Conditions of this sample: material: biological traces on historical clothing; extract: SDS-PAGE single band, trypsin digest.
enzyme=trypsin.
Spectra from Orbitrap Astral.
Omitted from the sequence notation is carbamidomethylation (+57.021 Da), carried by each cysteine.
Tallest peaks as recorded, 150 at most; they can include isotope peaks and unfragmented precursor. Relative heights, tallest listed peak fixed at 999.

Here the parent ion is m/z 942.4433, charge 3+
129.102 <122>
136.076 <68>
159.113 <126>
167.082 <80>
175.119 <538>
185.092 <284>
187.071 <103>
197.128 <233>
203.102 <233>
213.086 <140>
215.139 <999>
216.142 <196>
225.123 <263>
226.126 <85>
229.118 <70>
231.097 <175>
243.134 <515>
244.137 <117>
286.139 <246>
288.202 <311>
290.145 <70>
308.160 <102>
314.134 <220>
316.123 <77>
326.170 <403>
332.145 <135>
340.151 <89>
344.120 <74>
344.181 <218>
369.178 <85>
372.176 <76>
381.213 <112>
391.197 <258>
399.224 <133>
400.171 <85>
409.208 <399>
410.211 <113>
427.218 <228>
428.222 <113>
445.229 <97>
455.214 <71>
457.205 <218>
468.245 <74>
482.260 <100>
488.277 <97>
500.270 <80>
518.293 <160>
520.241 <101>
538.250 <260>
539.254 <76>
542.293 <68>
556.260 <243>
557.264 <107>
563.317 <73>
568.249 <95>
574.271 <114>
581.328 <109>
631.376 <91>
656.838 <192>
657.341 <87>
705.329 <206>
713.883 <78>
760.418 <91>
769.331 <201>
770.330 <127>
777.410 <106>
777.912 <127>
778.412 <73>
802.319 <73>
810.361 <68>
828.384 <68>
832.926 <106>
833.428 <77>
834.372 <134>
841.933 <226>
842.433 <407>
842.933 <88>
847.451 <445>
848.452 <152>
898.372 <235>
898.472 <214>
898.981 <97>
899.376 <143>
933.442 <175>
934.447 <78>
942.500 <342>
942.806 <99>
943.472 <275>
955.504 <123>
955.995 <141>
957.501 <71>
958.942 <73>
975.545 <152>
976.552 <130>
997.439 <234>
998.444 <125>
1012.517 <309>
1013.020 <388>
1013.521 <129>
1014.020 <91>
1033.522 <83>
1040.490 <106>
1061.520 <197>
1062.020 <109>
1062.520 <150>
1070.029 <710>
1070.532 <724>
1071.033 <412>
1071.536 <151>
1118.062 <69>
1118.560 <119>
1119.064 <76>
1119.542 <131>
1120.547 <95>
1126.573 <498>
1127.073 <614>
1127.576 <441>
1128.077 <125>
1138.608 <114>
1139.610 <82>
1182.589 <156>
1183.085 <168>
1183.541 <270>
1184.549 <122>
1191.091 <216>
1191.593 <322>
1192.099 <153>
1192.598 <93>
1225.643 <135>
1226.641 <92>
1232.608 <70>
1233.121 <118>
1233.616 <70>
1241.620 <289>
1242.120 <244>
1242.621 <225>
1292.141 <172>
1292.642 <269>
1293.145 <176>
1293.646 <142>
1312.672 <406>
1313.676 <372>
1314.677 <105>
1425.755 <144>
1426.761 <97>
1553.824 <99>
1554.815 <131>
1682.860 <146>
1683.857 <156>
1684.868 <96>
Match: EGVITVEEGSGLDNELSVVEGM(ox)QFDR
Probability: 90%
Formula: C118H189N31O47S; Precursor mass error: +0.3 ppm; Intensity explained: 14%; Measured neutral mass: 2824.308 Da
Fragment assignments: 175.12 -> y1 +R, 290.15 -> y2 +D, 769.33 -> y6, 898.37 -> y7 +E, 997.44 -> y8 +V, 1183.54 -> y10 +SV, 187.07 -> b2 +EG, 286.14 -> b3 +V, 399.22 -> b4 +I, 500.27 -> b5 +T, 705.33 -> y6-CH4SO, 834.37 -> y7-CH4SO, 933.44 -> y8-CH4SO, 1119.54 -> y10-CH4SO, 381.21 -> b4-H2O, 482.26 -> b5-H2O, 581.33 -> b6-H2O, 1040.49 -> b11-H2O, 770.33 -> y6 isotope, 899.38 -> y7 isotope, 934.45 -> y8-CH4SO isotope, 998.44 -> y8 isotope, 1120.55 -> y10-CH4SO isotope, 1184.55 -> y10 isotope
Further peaks fit a co-eluting peptide: ELTTEIDNNIEQISSYKSEITELR (3+), giving 243.13 -> b2, 288.20 -> y2, 344.18 -> b3, 445.23 -> b4, 518.29 -> y4, 574.27 -> b5, 631.38 -> y5, 760.42 -> y6, 847.45 -> y7, 975.55 -> y8, 1138.61 -> y9, 1225.64 -> y10, 1312.67 -> y11, 1425.76 -> y12, 1553.82 -> y13, 1682.86 -> y14